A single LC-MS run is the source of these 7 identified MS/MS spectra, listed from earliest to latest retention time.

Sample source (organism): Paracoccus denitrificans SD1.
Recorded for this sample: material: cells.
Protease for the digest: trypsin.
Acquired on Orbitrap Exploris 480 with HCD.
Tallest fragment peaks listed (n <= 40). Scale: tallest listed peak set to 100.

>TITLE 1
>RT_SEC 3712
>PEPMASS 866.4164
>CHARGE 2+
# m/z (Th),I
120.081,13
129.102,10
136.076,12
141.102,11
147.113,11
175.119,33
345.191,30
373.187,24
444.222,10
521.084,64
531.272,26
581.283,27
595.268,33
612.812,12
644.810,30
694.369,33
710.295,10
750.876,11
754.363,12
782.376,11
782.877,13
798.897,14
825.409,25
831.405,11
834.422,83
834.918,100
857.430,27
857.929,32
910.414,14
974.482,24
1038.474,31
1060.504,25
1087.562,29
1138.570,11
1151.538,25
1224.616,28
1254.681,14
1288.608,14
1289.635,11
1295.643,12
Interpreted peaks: immonium F 120.08 | a2 141.10 | y1 175.12 | a4 345.19 | b4 373.19 | b5 444.22 | y4-CH4SO 531.27 | b6 581.28 | y4 595.27 | y10-CH4SO++ 612.81 | y10++ 644.81 | b7 694.37 | y5 710.30 | y13++ 782.38 | y13++ 13C 782.88 | parent-CH4SO++ 834.42 | parent-CH4SO++ 13C 834.92 | y7 910.41 | y8 1038.47 | y9-CH4SO 1087.56 | y9 1151.54 | y10-CH4SO 1224.62 | y10 1288.61
Potential peptides:
#1 APGFAHLQSIDWM[Oxidation]SR (99%)
Bond coverage: 9 of 14

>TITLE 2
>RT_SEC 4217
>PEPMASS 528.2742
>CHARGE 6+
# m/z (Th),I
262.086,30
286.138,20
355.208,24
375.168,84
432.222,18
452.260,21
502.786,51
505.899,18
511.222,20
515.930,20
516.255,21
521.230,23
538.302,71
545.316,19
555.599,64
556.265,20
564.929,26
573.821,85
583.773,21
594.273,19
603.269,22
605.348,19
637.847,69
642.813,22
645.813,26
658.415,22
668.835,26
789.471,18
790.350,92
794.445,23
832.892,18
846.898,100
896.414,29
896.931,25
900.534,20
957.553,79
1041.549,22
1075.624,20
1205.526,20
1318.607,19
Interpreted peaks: b2 262.09 | y3 355.21 | b3 375.17 | y8++ 452.26 | y9++ 502.79 | y10++ 538.30 | b15+++ 564.93 | y11++ 573.82 | y5 605.35 | y13++ 637.85 | y7 789.47 | b14++ 790.35 | b15++ 846.90 | b16++ 896.41
Potential peptides:
#1 M[Oxidation]NIPVFHDDQHGTAIVVGAAATNALHIAHK (90%)
Bond coverage: 13 of 29

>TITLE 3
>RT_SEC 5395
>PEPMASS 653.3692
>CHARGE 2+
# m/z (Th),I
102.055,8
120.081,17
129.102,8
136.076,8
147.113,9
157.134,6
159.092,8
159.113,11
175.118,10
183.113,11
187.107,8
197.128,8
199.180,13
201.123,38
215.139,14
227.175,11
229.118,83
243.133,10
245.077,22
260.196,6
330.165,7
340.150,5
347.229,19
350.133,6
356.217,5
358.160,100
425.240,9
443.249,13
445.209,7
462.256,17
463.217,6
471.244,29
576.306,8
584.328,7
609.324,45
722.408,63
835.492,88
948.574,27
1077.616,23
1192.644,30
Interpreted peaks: immonium E 102.06 | immonium F 120.08 | y1-H2O 129.10 | y1 147.11 | internal II-CO 199.18 | a2 201.12 | internal EI-CO 215.14 | internal II 227.18 | b2 229.12 | internal EI 243.13 | internal DE 245.08 | y2 260.20 | a3 330.17 | b3-H2O 340.15 | y3 347.23 | internal FDS 350.13 | internal EII 356.22 | b3 358.16 | a4 443.25 | y4 462.26 | internal IFDS 463.22 | b4 471.24 | b5 584.33 | y5 609.32 | y6 722.41 | y7 835.49 | y8 948.57 | y9 1077.62 | y10 1192.64
Potential peptides:
#1 IDEIIIFDSLK (99%)
Bond coverage: 10 of 10

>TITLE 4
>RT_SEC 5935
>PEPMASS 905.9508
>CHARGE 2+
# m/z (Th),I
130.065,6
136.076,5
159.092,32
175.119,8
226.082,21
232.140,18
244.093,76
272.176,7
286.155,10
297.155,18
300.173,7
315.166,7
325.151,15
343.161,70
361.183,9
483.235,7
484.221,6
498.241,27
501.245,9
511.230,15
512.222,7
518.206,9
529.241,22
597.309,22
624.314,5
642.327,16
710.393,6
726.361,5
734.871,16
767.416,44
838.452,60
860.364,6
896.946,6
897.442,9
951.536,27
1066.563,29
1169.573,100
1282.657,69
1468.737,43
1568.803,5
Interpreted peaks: immonium W 159.09 | y1 175.12 | b2-H2O 226.08 | y2 232.14 | b2 244.09 | internal WL-CO 272.18 | internal VW 286.16 | internal WL 300.17 | a3 315.17 | b3-H2O 325.15 | b3 343.16 | y3 361.18 | y4 498.24 | a4 501.25 | b4-H2O 511.23 | internal WLCD 518.21 | b4 529.24 | y5 597.31 | b5-H2O 624.31 | b5 642.33 | y6 710.39 | y13-NH3++ 726.36 | y13++ 734.87 | y7 767.42 | y8 838.45 | b7 860.36 | parent-H2O++ 896.95 | parent-NH3++ 897.44 | y9 951.54 | y10 1066.56 | y11 1169.57 | y12 1282.66 | y13 1468.74
Potential peptides:
#1 ENVWLCDIAGLVHEGR (90%)

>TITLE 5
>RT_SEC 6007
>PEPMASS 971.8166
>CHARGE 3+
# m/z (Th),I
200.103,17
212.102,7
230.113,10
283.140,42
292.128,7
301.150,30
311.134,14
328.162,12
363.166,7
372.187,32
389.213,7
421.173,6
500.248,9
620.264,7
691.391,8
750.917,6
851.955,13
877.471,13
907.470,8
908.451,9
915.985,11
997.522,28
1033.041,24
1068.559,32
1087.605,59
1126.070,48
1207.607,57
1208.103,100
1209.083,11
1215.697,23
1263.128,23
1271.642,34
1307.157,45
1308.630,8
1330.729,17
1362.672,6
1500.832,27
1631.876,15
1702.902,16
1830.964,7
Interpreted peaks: internal QA 200.10 | internal TQ-H2O 212.10 | internal TQ 230.11 | b3-H2O 283.14 | internal QY 292.13 | b3 301.15 | internal QAQ 328.16 | internal AQY 363.17 | b4 372.19 | internal YDAA 421.17 | b5 500.25 | y5 691.39 | y12++ 750.92 | y14++ 851.96 | y6 877.47 | y15-NH3++ 907.47 | y15++ 915.99 | y16++ 997.52 | y17++ 1033.04 | y18++ 1068.56 | y8 1087.61 | y19++ 1126.07 | y20++ 1207.61 | y20++ 13C 1208.10 | y9 1215.70 | y21-NH3++ 1263.13 | y21++ 1271.64 | y22++ 1307.16 | y10 1330.73 | y23-NH3++ 1362.67 | y12 1500.83 | y13 1631.88 | y14 1702.90 | y15 1830.96
Potential peptides:
#1 ATQAQYDAAYQAMGLDKPIWQQFLR (99%)
Bond coverage: 16 of 24

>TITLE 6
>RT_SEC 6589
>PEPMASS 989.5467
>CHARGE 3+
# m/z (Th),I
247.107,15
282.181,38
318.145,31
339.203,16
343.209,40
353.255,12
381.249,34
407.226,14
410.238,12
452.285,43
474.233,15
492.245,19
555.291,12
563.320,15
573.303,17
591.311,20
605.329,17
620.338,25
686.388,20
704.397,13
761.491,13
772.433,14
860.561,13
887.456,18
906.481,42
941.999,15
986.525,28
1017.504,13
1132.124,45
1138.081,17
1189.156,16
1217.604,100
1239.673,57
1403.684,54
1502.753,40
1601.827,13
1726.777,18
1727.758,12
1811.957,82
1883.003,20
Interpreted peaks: b2-H2O 247.11 | internal LPA 282.18 | b3-H2O 318.15 | y3 343.21 | internal VLPA 381.25 | internal PAIVA 452.29 | b5-H2O 474.23 | b5 492.25 | y5 555.29 | a6 563.32 | b6-H2O 573.30 | b6 591.31 | b7-H2O 686.39 | b7 704.40 | y17++ 906.48 | y18++ 942.00 | y22++ 1132.12 | y12 1217.60 | y13 1403.68 | y14 1502.75 | y15 1601.83 | y17 1811.96 | y18 1883.00
Potential peptides:
#1 YTAVGVLPAIVAPLVVWPAATHGQPDPAR (90%)
Bond coverage: 11 of 28

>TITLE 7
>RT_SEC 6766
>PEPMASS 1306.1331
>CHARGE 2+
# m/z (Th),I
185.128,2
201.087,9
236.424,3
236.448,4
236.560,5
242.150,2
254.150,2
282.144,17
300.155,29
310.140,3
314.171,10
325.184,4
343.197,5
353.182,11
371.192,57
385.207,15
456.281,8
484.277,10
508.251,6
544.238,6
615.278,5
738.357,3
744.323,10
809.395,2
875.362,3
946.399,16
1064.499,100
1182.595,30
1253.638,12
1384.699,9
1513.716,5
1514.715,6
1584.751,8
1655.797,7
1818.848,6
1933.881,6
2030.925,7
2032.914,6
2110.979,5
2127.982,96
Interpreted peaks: internal AI 185.13 | b2 201.09 | internal AVA 242.15 | b3-H2O 282.14 | b3 300.16 | internal PPD 310.14 | a4 343.20 | b4-H2O 353.18 | b4 371.19 | a5 456.28 | b5 484.28 | y4 508.25 | internal PPDYA 544.24 | internal PPDYAA 615.28 | y6 738.36 | y7 809.40 | y19++ 1064.50 | y10 1182.60 | y11 1253.64 | y13 1513.72 | y13 13C 1514.72 | y14 1584.75 | y15 1655.80 | y16 1818.85 | y17 1933.88 | y18 2030.93 | y19-NH3 2110.98 | y19 2127.98
Potential peptides:
#1 EAVAIPPDYAAEMAPYLAMVGEFR (99%)
Bond coverage: 15 of 23